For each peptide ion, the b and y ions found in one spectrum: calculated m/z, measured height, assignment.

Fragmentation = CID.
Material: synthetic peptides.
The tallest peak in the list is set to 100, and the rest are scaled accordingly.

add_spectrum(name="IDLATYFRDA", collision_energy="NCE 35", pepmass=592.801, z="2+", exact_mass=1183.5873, data=[
    (205.08, 6, "y2"),
    (229.12, 14, "b2"),
    (342.20, 24, "b3"),
    (361.18, 20, "y3"),
    (413.24, 24, "b4"),
    (422.20, 1, "y7++"),
    (478.75, 17, "y8++"),
    (490.76, 7, "b8++"),
    (508.25, 63, "y4"),
    (514.29, 18, "b5"),
    (536.26, 8, "y9++"),
    (548.28, 35, "b9++"),
    (671.31, 70, "y5"),
    (677.35, 25, "b6"),
    (772.36, 100, "y6"),
    (824.42, 8, "b7"),
    (843.40, 49, "y7"),
    (956.48, 32, "y8"),
    (980.52, 19, "b8"),
    (1071.51, 7, "y9")
])

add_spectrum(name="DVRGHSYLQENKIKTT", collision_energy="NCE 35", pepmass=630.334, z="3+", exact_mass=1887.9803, data=[
    (221.11, 5, "y2"),
    (326.66, 5, "b6++"),
    (349.21, 5, "y3"),
    (371.20, 4, "b3"),
    (408.19, 18, "b7++"),
    (417.24, 4, "y7++"),
    (462.29, 4, "y4"),
    (464.74, 16, "b8++"),
    (481.27, 4, "y8++"),
    (528.76, 11, "b9++"),
    (537.81, 7, "y9++"),
    (565.28, 7, "b5"),
    (590.39, 70, "y5"),
    (593.29, 11, "b10++"),
    (619.34, 11, "y10++"),
    (650.31, 5, "b11++"),
    (652.32, 5, "b6"),
    (662.86, 2, "y11++"),
    (704.43, 11, "y6"),
    (714.35, 16, "b12++"),
    (759.90, 2, "y13++"),
    (770.90, 42, "b13++"),
    (815.38, 9, "b7"),
    (833.47, 11, "y7"),
    (834.94, 100, "b14++"),
    (885.47, 4, "b15++"),
    (928.46, 9, "b8"),
    (961.53, 7, "y8"),
    (1056.52, 4, "b9"),
    (1074.62, 4, "y9")
])

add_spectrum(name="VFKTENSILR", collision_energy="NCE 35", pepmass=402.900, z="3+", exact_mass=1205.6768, data=[
    (175.12, 4, "y1"),
    (201.15, 2, "y3++"),
    (247.14, 10, "b2"),
    (288.20, 17, "y2"),
    (301.68, 1, "y5++"),
    (360.19, 3, "b6++"),
    (460.25, 2, "b8++"),
    (480.78, 63, "y8++"),
    (488.32, 7, "y4"),
    (554.31, 100, "y9++"),
    (602.36, 2, "y5"),
    (605.33, 1, "b5"),
    (806.40, 2, "b7"),
    (832.45, 2, "y7")
])

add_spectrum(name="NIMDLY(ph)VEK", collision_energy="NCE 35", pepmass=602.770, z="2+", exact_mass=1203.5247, data=[
    (228.13, 17, "b2"),
    (276.16, 1, "y2"),
    (359.17, 8, "b3"),
    (375.22, 30, "y3"),
    (474.20, 4, "b4"),
    (489.21, 9, "y7++"),
    (545.75, 7, "y8++"),
    (587.29, 4, "b5"),
    (618.25, 9, "y4"),
    (731.34, 6, "y5"),
    (830.32, 2, "b6"),
    (846.36, 30, "y6"),
    (929.38, 2, "b7"),
    (977.40, 100, "y7"),
    (1058.43, 5, "b8")
])

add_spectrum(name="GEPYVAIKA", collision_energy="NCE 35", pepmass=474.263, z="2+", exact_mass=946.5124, data=[
    (187.07, 8, "b2"),
    (218.15, 5, "y2"),
    (381.23, 100, "y7++"),
    (402.27, 2, "y4"),
    (429.74, 19, "b8++"),
    (447.19, 1, "b4"),
    (501.34, 1, "y5"),
    (546.26, 4, "b5"),
    (617.29, 2, "b6"),
    (730.38, 13, "b7"),
    (761.46, 22, "y7"),
    (858.47, 1, "b8")
])

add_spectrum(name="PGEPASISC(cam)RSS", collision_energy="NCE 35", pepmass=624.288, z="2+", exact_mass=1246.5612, data=[
    (284.12, 31, "b3"),
    (349.18, 3, "y3"),
    (381.18, 3, "b4"),
    (434.20, 4, "y8++"),
    (452.21, 6, "b5"),
    (482.73, 26, "y9++"),
    (509.21, 7, "y4"),
    (528.25, 7, "b10++"),
    (539.25, 5, "b6"),
    (547.25, 2, "y10++"),
    (571.77, 39, "b11++"),
    (575.76, 3, "y11++"),
    (596.25, 43, "y5"),
    (652.33, 4, "b7"),
    (709.33, 15, "y6"),
    (739.36, 1, "b8"),
    (796.36, 24, "y7"),
    (867.40, 8, "y8"),
    (964.45, 100, "y9"),
    (1093.49, 4, "y10"),
    (1150.52, 6, "y11")
])

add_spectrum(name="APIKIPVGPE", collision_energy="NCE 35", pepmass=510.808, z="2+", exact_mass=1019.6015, data=[
    (169.10, 8, "b2"),
    (245.11, 21, "y2"),
    (282.18, 11, "b3"),
    (302.13, 25, "y3"),
    (401.20, 4, "y4"),
    (410.28, 17, "b4"),
    (426.76, 9, "y8++"),
    (437.28, 14, "b9++"),
    (475.29, 100, "y9++"),
    (498.26, 54, "y5"),
    (523.36, 32, "b5"),
    (611.34, 23, "y6"),
    (620.41, 3, "b6"),
    (719.48, 33, "b7"),
    (739.43, 37, "y7"),
    (776.50, 25, "b8"),
    (852.52, 35, "y8"),
    (949.57, 2, "y9")
])

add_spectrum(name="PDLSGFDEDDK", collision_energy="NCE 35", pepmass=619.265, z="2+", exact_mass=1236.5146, data=[
    (213.09, 50, "b2"),
    (262.14, 36, "y2"),
    (311.12, 6, "y5++"),
    (326.17, 29, "b3"),
    (377.17, 16, "y3"),
    (384.66, 5, "y6++"),
    (413.20, 20, "b4"),
    (456.68, 10, "y8++"),
    (470.22, 21, "b5"),
    (506.21, 42, "y4"),
    (513.22, 24, "y9++"),
    (570.74, 49, "y10++"),
    (732.32, 30, "b7"),
    (768.30, 35, "y6"),
    (825.33, 100, "y7"),
    (861.36, 34, "b8"),
    (912.36, 96, "y8"),
    (976.39, 60, "b9"),
    (1025.44, 61, "y9"),
    (1091.42, 16, "b10"),
    (1140.47, 25, "y10")
])

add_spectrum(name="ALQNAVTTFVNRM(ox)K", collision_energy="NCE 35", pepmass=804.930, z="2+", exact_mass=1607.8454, data=[
    (294.15, 5, "y2"),
    (313.19, 3, "b3"),
    (427.23, 7, "b4"),
    (450.25, 12, "y3"),
    (456.24, 2, "y7++"),
    (498.27, 28, "b5"),
    (556.30, 3, "y9++"),
    (564.29, 28, "y4"),
    (591.82, 7, "y10++"),
    (597.34, 17, "b6"),
    (648.84, 33, "y11++"),
    (658.36, 5, "b12++"),
    (663.36, 37, "y5"),
    (698.38, 12, "b7"),
    (712.87, 68, "y12++"),
    (731.88, 8, "b13++"),
    (769.41, 13, "y13++"),
    (810.43, 7, "y6"),
    (911.48, 40, "y7"),
    (946.50, 3, "b9"),
    (1012.52, 100, "y8"),
    (1045.57, 5, "b10"),
    (1111.59, 52, "y9"),
    (1159.61, 2, "b11"),
    (1182.63, 13, "y10"),
    (1296.67, 17, "y11"),
    (1315.71, 10, "b12"),
    (1424.73, 2, "y12"),
    (1462.75, 5, "b13")
])